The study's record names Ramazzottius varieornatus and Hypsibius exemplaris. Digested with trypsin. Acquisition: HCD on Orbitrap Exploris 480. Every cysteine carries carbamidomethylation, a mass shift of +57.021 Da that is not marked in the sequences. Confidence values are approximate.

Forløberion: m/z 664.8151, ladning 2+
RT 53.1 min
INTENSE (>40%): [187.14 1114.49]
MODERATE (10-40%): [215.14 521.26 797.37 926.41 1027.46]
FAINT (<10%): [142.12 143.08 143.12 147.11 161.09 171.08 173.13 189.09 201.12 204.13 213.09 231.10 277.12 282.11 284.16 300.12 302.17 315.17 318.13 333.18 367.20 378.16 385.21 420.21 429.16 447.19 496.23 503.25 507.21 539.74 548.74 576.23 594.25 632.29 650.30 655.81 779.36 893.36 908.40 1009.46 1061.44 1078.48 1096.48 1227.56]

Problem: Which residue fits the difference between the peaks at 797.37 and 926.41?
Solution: The residue mass of glutamate (E) is 129.04, which matches the gap of 129.04.

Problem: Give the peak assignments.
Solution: y1 +K 147.11 | y2 +G 204.13 | y3 +E 333.18 | y4 +S 420.21 | y5 +T 521.26 | y6 +E 650.30 | y7 +F 797.37 | y8 +E 926.41 | y9 +T 1027.46 | y10 +S 1114.49 | b2 +TL 215.14 | b3 +S 302.17 | y3-18 315.17 | y5-18 503.25 | y6-18 632.29 | y7-18 779.36 | y8-18 908.40 | y10-18 1096.48 | y10-18(2+) 548.74 | b3-18 284.16 | b4-18 385.21 | a2 187.14 | parent-18(2+) 655.81 | internal ST-28 161.09 | internal ST-18 171.08 | internal LS-28 173.13 | internal ST 189.09 | internal LS 201.12 | internal TE-18 213.09 | internal TE 231.10 | internal EF 277.12 | internal STE-18 300.12 | internal STE 318.13 | internal TEF 378.16 | internal TEFE 507.21

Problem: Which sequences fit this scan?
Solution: TLSTEFETSEGK - 99%

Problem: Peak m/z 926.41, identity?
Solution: Identity of m/z 926.41: y8 - the last 8 residues (EFETSEGK), charge 1+.